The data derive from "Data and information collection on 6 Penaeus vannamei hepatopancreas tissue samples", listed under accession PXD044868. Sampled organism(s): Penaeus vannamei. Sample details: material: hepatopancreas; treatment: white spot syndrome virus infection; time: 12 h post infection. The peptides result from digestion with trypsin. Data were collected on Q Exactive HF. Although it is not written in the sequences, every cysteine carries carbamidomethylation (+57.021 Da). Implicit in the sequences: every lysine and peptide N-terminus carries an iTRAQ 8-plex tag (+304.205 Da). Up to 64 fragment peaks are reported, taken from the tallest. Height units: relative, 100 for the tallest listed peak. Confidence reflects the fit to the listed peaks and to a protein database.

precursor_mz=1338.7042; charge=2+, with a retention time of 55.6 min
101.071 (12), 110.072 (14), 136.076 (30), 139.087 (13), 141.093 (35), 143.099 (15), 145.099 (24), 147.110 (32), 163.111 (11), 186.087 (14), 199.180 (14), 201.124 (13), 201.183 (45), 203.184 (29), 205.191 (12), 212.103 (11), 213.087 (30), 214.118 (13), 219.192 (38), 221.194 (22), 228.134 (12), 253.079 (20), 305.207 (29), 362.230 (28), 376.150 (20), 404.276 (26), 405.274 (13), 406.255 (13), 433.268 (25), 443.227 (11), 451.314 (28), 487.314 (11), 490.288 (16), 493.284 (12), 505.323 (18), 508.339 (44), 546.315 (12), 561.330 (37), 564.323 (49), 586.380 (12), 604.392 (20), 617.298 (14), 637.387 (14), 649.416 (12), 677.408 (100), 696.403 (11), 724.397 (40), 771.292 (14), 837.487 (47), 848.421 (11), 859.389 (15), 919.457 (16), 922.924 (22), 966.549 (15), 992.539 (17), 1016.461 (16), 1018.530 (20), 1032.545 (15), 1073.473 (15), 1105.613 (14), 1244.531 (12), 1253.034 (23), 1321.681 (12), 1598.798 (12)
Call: GAGAYICGEETALIESLEGK
Match confidence: 0.99
Modifications: only the fixed ones
Calculated monoisotopic mass: 2675.3938 Da
Mass error: +0.0 ppm
Matched intensity: 25%
Bonds covered: 10 of 19
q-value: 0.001
Protein match: NADH dehydrogenase [ubiquinone] flavoprotein 1, mitochondrial (C7M84_016985, A0A3R7NRV9)
Residues: 203-222
Precursor neutral mass: 2675.394 Da
Ions assigned: Y immonium 136.08, b1 362.23, a2 405.27, b2 433.27, y1 451.31, b3 490.29, y2 508.34, b4 561.33, y3 637.39, a5 696.40, b5 724.40, b6 837.49, y6 966.55